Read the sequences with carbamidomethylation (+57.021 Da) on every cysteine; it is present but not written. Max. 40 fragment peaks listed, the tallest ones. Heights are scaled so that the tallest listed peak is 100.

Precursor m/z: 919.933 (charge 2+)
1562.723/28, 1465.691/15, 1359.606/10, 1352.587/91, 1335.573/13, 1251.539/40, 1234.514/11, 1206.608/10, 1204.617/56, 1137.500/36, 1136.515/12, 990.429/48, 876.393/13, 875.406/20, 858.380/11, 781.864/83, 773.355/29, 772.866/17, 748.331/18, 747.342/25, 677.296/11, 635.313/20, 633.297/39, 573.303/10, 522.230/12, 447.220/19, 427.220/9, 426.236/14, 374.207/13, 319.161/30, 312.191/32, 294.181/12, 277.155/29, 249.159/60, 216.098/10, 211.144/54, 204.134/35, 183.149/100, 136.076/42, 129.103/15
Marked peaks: 183.149 = int. LP-CO, 1352.587 = y11, 781.864 = y13²⁺, 249.159 = a2, 211.144 = int. LP, 990.429 = y8, 136.076 = Imm-Y, 1251.539 = y10, 633.297 = y5, 1137.500 = y9, 204.134 = y2, 312.191 = int. PIT, 319.161 = y3, 773.355 = y13-NH3²⁺, 277.155 = b2, 1562.723 = y13, 747.342 = y6, 875.406 = y7, 447.220 = y4, 772.866 = y13-H2O²⁺, 129.103 = y1-H2O, 426.236 = int. PITN, 374.207 = b3, 294.181 = int. PIT-H2O, 858.380 = y7-NH3, 1234.514 = y10-NH3, 216.098 = int. TN, 573.303 = int. PITNF
Proposed sequence: YLPITNFN[Deamidated]QNWQDGK (prob. 0.70); or YLPITNFNQ[Deamidated]NWQDGK (prob. 0.10); or YLPITNFNQN[Deamidated]WQDGK (prob. 0.10)
These differ only in where the modification sits.

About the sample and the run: Species sampled: Homo sapiens. Sample details: run type: fraction series; strain: MHCC97H; material: cells; health: hepatocellular carcinoma; method: Q Exactive, data-dependent LC-MS/MS; fraction: fraction 10. Ions fragmented via HCD.